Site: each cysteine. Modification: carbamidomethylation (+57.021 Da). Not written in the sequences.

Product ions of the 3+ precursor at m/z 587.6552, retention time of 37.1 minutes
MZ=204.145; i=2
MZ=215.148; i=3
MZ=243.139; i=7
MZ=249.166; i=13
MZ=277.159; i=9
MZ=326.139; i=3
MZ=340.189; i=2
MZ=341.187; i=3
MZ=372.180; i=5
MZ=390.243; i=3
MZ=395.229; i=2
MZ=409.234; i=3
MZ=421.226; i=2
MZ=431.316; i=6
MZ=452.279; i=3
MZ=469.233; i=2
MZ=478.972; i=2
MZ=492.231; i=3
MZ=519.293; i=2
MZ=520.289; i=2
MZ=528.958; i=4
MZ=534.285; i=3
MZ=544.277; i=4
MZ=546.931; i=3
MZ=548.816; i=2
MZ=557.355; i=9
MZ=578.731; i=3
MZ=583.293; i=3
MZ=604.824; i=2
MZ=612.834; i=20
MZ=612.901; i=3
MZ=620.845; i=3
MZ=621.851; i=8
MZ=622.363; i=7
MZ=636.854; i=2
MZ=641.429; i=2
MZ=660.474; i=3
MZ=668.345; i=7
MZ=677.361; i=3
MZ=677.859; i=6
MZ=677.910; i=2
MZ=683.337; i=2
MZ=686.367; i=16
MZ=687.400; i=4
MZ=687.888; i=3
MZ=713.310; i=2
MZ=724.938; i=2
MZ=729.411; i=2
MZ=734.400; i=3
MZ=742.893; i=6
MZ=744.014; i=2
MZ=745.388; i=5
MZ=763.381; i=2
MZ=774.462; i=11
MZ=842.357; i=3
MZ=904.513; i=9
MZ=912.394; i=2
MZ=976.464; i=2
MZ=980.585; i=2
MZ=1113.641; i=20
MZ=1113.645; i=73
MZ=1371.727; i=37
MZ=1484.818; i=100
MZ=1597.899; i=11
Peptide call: YIIEEPLEDVEKKR, 99%
PTMs: none | Error: +4.6 ppm | Bond coverage: 8 of 13 | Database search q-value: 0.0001 | Precursor neutral mass: 1759.944 Da | Order not shown by the fragments: L7-E8, D9-E11, K12-R14
Identified fragments:
431.316  y3
774.462  y6
1113.641  y9
621.851  y10^2
1371.727  y11
686.367  y11^2
1484.818  y12
1597.899  y13
277.159  b2
390.243  b3
519.293  b4
745.388  b6
548.816  y9-NH3^2
612.834  y10-H2O^2
677.361  y11-H2O^2
677.859  y11-NH3^2
734.400  y12-NH3^2
249.166  a2
243.139  internal IE
340.189  internal EPL
372.180  internal IEE
469.233  internal IEEP
683.337  internal PLEDVE

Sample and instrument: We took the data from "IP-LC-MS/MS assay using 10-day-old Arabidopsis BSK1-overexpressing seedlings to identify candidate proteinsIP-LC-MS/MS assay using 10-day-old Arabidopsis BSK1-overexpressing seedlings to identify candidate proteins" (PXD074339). This one is from Arabidopsis thaliana. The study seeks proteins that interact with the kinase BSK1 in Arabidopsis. Recorded for this sample: material: seedlings; time: 10 days; extract: anti-GFP immunoprecipitation. The protease here was trypsin. Instrument: timsTOF Pro (fragmentation by CID).